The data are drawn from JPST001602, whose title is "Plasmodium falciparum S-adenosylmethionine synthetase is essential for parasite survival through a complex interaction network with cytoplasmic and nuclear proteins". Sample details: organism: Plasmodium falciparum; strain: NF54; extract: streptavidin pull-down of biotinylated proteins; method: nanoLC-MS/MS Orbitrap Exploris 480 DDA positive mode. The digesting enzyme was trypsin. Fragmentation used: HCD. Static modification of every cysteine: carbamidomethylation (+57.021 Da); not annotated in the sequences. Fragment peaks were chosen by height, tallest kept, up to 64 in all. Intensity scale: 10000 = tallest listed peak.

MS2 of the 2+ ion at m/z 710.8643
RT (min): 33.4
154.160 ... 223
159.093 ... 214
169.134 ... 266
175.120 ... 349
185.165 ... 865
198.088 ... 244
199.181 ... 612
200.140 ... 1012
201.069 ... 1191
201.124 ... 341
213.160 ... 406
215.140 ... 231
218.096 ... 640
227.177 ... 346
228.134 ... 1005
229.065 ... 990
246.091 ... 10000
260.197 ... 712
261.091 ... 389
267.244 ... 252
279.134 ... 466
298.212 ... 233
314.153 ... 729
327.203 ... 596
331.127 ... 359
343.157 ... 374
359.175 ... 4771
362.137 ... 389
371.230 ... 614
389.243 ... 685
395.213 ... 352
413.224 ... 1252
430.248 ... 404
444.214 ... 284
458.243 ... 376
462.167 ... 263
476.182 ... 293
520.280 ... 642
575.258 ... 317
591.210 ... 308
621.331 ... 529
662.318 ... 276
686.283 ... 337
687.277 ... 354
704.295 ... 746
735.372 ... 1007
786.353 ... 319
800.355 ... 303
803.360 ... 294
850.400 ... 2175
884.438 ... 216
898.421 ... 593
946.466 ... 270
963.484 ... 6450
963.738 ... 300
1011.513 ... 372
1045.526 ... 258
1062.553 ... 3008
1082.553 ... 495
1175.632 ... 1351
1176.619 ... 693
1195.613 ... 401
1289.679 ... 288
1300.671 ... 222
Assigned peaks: 185.165 (int. LV-CO); 200.140 (int. NL-CO); 213.160 (int. LV); 218.096 (a2); 228.134 (int. NL); 229.065 (b2-NH3); 246.091 (b2); 260.197 (y2); 261.091 (int. ME); 327.203 (int. NLV); 331.127 (int. DNT); 359.175 (b3); 362.137 (int. TME); 371.230 (y3-H2O); 389.243 (y3); 430.248 (a4); 458.243 (b4); 462.167 (int. DNTM); 476.182 (int. NTME); 520.280 (y4); 621.331 (y5); 735.372 (y6); 850.400 (y7); 963.484 (y8); 1045.526 (y9-NH3); 1062.553 (y9); 1175.632 (y10); 1289.679 (y11)
Peptide call: MNLVLDNTMEIK - very strong
Mods: none
Monoisotopic mass: 1419.7102 Da
Precursor error: +2.7 ppm
Matched intensity: 73%
Backbone bonds with an ion: 10 of 11
Measured neutral mass: 1419.714 Da
Termini: one end was not made by the enzyme
Residues whose order the peaks leave open: I11-K12